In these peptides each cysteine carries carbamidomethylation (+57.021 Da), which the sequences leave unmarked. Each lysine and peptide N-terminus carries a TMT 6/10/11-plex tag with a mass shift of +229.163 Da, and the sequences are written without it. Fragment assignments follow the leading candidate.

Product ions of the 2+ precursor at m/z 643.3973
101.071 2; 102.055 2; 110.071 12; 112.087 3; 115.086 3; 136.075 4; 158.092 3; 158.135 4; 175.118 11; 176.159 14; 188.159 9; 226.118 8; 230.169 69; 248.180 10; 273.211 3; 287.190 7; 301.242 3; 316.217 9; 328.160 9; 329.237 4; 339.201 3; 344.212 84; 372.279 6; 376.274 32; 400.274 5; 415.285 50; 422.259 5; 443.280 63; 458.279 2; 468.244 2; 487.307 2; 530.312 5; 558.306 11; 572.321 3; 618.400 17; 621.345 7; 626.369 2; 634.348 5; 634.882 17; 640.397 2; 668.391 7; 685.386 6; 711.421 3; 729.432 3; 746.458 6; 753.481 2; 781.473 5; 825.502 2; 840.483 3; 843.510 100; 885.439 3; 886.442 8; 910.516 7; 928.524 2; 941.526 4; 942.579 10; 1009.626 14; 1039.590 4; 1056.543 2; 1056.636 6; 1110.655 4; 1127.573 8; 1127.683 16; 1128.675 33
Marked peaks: y5+ (843.510) | b1+ (344.212) | cleaved tag (230.169) | b2+ (443.280) | a2+ (415.285) | y1+ (376.274) | parent-NH3++ (634.882) | y3+ (618.400) | y6+ (942.579) | a1+ (316.217) | internal PQ (226.118) | b4+ (668.391) | b6+ (910.516) | y4+ (746.458) | y5++ (422.259) | b5+ (781.473) | internal PQL (339.201) | y4-NH3+ (729.432) | internal PQLE (468.244) | immonium Q (101.071) | immonium E (102.055) | y2-H2O+ (487.307) | a5+ (753.481) | y5-H2O+ (825.502) | a4+ (640.397)
Suggested sequence: NVPQLEK (prob. 0.99)
Calculated mass: 1284.7807 Da
Matched intensity: 66%
Bonds covered: 6 of 6
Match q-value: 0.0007
Observed mass: 1284.780 Da
Order not shown by the fragments: none

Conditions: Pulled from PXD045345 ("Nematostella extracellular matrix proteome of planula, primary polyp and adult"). The sample material stems from Nematostella vectensis. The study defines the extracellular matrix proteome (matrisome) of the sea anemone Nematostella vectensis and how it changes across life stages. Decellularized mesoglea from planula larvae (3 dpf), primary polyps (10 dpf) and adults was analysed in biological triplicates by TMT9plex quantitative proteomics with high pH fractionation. Sample conditions: material: decellularized mesoglea (extracellular matrix). Cleavage enzyme: trypsin. Instrument of acquisition: Q Exactive.